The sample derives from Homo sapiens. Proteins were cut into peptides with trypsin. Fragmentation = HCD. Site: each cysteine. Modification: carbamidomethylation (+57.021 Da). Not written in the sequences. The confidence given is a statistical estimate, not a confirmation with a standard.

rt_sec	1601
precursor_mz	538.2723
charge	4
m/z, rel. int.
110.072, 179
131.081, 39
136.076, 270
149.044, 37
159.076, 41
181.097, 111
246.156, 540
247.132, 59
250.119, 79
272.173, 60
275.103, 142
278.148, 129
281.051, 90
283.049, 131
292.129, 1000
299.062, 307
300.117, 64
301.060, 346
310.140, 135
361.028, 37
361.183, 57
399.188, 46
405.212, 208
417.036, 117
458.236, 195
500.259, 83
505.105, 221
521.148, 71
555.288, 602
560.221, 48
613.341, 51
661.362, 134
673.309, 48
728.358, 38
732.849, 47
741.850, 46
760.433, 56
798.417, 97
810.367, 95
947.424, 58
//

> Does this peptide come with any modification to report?
Yes, record cyclisation to pyroglutamate on the N-terminus.

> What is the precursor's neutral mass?
(m/z − 1.00728) × 4 = 2149.060 Da.

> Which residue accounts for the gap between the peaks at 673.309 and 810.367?
The spacing comes out at 137.058. That corresponds to histidine (H), residue mass 137.059.

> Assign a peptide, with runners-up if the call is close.
(-17.03)-QSSHHIHHPLSTHLPPDAR
Conf.: 99%
Could also be: nothing close

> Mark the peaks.
110.072 = immonium H, 181.097 = y3^2, 246.156 = y2, 278.148 = y5^2, 310.140 = internal PPD, 361.183 = y3, 458.236 = y4, 555.288 = y5, 560.221 = b5, 673.309 = b6, 732.849 = b13-18^2, 741.850 = b13^2, 810.367 = b7, 947.424 = b8

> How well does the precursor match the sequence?
We calculate m/z 538.2714, so the error is +1.6 ppm.